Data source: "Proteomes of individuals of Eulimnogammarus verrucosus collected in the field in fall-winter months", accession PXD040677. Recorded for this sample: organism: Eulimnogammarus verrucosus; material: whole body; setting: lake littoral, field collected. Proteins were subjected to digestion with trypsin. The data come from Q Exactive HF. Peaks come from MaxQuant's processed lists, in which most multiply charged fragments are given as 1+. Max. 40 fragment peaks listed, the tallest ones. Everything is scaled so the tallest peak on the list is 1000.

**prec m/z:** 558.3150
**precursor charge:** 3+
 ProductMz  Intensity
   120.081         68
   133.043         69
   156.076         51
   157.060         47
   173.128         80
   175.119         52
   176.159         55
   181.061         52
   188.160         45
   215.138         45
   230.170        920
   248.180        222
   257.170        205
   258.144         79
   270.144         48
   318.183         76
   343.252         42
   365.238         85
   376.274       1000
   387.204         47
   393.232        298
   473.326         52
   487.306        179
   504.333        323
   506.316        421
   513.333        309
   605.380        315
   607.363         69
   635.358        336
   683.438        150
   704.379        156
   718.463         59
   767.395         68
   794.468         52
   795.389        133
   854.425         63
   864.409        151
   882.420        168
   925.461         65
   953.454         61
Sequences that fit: {"[+229.1629]-YLEC[+57.0215]SALTQK[+229.1629] selected as M+2": "50%", "[+229.1629]-YIEC[+57.0215]SALTQK[+229.1629] selected as M+2": "50%"}
Measured neutral mass: 1671.923 Da (M+2 peak)
Fragment annotation for the leading candidate:
m/z 133.043: imm C(cam)
m/z 215.138: internal-LT
m/z 230.170: whole tag
m/z 365.238: a1
m/z 376.274: y1
m/z 393.232: b1
m/z 487.306: y2-NH3
m/z 504.333: y2
m/z 506.316: b2
m/z 605.380: y3
m/z 607.363: a3
m/z 635.358: b3
m/z 718.463: y4
m/z 767.395: a4
m/z 795.389: b4
m/z 854.425: a5
m/z 864.409: b5-H2O
m/z 882.420: b5
m/z 925.461: a6
m/z 953.454: b6